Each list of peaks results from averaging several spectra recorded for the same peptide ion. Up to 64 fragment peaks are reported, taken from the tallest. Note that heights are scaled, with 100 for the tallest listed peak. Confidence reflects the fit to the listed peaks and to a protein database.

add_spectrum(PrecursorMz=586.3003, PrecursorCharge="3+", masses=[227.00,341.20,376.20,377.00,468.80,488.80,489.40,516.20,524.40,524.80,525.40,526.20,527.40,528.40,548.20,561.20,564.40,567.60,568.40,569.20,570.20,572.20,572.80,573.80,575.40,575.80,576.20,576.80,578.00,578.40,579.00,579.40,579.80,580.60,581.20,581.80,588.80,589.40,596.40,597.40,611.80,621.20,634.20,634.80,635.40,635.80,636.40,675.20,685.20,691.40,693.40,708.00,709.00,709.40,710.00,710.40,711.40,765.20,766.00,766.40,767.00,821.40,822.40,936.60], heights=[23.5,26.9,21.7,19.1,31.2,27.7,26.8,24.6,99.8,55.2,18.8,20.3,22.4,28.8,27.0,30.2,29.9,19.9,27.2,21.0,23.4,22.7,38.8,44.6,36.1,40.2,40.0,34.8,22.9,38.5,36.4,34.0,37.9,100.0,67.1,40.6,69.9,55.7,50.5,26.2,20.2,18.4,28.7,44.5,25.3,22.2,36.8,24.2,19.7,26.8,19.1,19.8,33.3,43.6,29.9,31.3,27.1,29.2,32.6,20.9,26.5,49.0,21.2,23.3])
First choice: ILNPSANPEGQFIDNK
Assignment confidence: near certain
PTMs: none | Share of listed intensity explained: 36%
Fragment assignments: 376.20 y3; 489.40 y4; 636.40 y5; 821.40 y7; 524.40 y9^2; 581.20 y10^2; 709.00 y13^2; 766.00 y14^2; 341.20 b3; 596.40 b6; 936.60 b9; 468.80 b9^2; 561.20 b11^2; 634.80 b12^2; 691.40 b13^2; 693.40 b7-NH3; 568.40 a6; 580.60 precursor-H2O^3; 597.40 b6+i

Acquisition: The biological material was derived from Danio rerio. The spectra were recorded with CID fragmentation. Fragment m/z values are accurate only to about 0.5.